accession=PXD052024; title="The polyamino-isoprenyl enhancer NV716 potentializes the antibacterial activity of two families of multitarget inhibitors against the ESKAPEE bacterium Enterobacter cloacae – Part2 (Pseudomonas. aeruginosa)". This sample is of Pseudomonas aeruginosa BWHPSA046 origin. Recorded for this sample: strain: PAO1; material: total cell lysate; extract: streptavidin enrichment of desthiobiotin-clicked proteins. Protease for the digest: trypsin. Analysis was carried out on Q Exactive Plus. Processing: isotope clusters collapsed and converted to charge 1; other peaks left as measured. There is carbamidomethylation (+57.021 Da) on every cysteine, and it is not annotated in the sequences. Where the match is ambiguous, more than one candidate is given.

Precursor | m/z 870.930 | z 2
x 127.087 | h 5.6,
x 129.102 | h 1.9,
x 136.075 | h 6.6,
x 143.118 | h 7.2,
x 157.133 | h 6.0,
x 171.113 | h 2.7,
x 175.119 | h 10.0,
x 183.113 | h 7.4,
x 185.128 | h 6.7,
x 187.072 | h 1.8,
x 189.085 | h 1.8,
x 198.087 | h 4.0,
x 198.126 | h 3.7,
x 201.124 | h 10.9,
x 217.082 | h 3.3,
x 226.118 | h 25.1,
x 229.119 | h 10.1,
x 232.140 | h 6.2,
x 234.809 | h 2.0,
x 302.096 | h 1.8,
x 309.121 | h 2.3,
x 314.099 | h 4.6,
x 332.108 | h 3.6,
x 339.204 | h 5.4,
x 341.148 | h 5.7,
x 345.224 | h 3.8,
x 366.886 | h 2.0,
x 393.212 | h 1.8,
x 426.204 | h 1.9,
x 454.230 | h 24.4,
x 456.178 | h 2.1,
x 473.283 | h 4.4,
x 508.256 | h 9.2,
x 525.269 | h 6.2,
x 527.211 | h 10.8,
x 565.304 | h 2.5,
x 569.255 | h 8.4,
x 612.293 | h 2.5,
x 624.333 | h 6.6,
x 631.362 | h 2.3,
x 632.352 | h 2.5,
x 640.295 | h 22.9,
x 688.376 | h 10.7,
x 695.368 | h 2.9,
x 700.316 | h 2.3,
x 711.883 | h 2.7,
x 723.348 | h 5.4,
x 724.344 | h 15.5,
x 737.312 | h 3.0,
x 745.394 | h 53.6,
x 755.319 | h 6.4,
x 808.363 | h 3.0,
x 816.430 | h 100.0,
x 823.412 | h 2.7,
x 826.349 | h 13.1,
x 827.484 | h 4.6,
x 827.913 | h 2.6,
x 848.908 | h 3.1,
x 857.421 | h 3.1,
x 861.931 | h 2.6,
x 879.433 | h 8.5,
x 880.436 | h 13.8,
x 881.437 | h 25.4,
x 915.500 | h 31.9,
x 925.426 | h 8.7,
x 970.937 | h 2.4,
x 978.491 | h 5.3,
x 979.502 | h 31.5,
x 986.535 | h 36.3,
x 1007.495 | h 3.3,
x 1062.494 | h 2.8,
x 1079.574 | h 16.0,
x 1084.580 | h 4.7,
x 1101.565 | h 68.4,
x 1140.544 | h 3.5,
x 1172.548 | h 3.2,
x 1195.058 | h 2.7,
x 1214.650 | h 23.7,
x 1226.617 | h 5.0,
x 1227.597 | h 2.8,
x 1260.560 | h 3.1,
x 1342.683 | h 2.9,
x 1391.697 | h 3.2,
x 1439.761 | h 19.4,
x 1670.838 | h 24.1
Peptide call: ADDPQLDAVAGGSAGALGR, firm
Intensity explained: 66%; Bonds covered: 13 of 18; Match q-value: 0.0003; Source protein: Glutamate 5-kinase (proB, Q9HVL9); Location: 197-215; Neutral mass: 1739.845 Da; Order not fixed by the main ion series: A1-D2, P4-Q5, G12-A14, G15-A16
Fragment assignments:
143.118	internal-AV-28
157.133	internal-AL-28
171.113	internal-AV
175.119	y1
185.128	internal-AL
187.072	b2
198.126	internal-PQ-28
201.124	internal-LD-28
226.118	internal-PQ
229.119	internal-LD
232.140	y2
302.096	b3
339.204	internal-PQL
341.148	internal-DPQ
345.224	y3
454.230	internal-DPQL
473.283	y5
525.269	internal-PQLDA
527.211	b5
624.333	internal-PQLDAV
640.295	b6
688.376	y8
737.312	b7-18
745.394	y9
755.319	b7
816.430	y10
826.349	b8
861.931	precursor-18^2+
915.500	y11
925.426	b9
986.535	y12
1101.565	y13
1214.650	y14
1439.761	y16